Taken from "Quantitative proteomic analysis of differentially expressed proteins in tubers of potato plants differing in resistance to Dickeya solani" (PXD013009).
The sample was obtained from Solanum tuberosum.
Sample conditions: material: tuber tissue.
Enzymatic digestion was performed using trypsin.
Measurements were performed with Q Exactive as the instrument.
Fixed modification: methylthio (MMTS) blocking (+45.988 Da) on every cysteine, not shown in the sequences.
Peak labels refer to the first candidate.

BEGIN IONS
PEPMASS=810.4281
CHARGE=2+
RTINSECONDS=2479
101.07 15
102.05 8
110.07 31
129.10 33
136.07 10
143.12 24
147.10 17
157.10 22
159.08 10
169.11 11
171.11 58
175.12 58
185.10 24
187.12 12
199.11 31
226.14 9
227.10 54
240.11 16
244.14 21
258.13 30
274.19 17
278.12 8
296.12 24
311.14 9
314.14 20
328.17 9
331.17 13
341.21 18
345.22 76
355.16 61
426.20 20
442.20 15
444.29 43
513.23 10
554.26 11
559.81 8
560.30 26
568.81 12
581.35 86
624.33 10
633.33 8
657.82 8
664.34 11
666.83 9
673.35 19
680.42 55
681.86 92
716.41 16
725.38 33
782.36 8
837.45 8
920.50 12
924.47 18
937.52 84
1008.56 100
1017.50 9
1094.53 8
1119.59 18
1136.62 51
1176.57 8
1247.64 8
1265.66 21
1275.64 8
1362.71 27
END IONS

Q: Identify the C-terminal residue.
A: Arginine (R)

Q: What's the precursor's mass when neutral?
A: 1618.842 Da. Working: subtract the proton mass 1.00728 from the m/z, then multiply by 2.

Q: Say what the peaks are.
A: 175.12 (y(1)) | 274.19 (y(2)) | 345.22 (y(3)) | 444.29 (y(4)) | 581.35 (y(5)) | 680.42 (y(6)) | 937.52 (y(8)) | 1008.56 (y(9)) | 1136.62 (y(10)) | 568.81 (y(10)²⁺) | 1265.66 (y(11)) | 633.33 (y(11)²⁺) | 1362.71 (y(12)) | 681.86 (y(12)²⁺) | 725.38 (y(13)²⁺) | 171.11 (b(2)) | 1176.57 (b(11)) | 1275.64 (b(12)) | 920.50 (y(8)-NH3) | 1119.59 (y(10)-NH3) | 559.81 (y(10)-H2O²⁺) | 560.30 (y(10)-NH3²⁺) | 1247.64 (y(11)-H2O) | 624.33 (y(11)-H2O²⁺) | 673.35 (y(12)-NH3²⁺) | 143.12 (a(2)) | 199.11 (int PE-CO) | 227.10 (int PE) | 296.12 (int SPE-H2O) | 314.14 (int SPE) | 355.16 (int PEQ) | 426.20 (int PEQA) | 554.26 (int PEQAQ) | 102.05 (imm E) | 110.07 (imm H)

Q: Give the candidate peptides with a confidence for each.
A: VASPEQAQEVHVAVR
Match confidence: 99%